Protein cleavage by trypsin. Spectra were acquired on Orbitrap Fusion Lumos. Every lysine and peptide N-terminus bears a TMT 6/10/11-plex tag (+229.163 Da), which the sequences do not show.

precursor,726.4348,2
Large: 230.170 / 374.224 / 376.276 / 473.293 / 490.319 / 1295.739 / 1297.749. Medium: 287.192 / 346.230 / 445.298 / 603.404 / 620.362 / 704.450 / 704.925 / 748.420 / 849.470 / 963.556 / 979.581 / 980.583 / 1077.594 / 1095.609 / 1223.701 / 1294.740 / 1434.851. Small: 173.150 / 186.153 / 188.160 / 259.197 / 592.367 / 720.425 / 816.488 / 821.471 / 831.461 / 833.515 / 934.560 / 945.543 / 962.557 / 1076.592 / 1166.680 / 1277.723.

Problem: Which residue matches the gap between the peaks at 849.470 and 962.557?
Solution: A residue mass of 113.084, that of leucine or isoleucine (L/I), matches the observed gap of 113.087.

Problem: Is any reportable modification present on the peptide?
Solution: No, none to report.

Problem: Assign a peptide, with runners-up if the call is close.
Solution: GSVFQTINK
Confidence: 99%

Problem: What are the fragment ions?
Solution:
376.28,y1
490.32,y2
603.40,y3
704.45,y4
979.58,y6
287.19,b1
374.22,b2
473.29,b3
620.36,b4
748.42,b5
849.47,b6
962.56,b7
1076.59,b8
831.46,b6-H2O
259.20,a1
346.23,a2
445.30,a3
592.37,a4
720.43,a5
821.47,a6
934.56,a7
230.17,intact tag